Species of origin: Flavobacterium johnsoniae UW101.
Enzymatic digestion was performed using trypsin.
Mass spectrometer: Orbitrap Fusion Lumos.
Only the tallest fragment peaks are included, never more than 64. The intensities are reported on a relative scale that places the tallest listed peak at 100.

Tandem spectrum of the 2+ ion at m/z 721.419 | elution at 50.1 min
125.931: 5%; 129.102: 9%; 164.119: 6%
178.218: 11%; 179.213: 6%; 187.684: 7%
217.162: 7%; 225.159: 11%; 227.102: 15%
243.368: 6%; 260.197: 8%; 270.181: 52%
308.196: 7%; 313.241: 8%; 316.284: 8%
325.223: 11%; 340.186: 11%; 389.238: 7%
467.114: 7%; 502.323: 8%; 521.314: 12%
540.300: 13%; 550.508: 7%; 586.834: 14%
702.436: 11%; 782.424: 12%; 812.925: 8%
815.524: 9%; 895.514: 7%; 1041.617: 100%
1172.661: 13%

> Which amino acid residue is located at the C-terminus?
K, that is, lysine.

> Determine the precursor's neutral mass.
The value is 1440.823 Da, the product of (m/z − 1.00728) and 2.

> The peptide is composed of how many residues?
The peptide is 13 residues long.

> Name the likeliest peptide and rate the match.
VGIMPEITVIELK - very strong

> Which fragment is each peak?
1041.617 -> y9, 270.181 -> b3, 227.102 -> int. PE, 586.834 -> y10 2+, 540.300 -> int. PEITV, 1172.661 -> y10, 521.314 -> y9 2+, 340.186 -> int. PEI, 702.436 -> y6, 129.102 -> a2, 815.524 -> y7, 260.197 -> y2, 502.323 -> y4, 389.238 -> y3

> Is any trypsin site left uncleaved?
Missed sites: 0.

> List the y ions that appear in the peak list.
y2, y3, y4, y6, y7, y9 and y10.

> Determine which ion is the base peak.
The signal at m/z 1041.617 corresponds to y9, namely the last 9 residues (PEITVIELK), charge 1+.

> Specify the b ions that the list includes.
b3.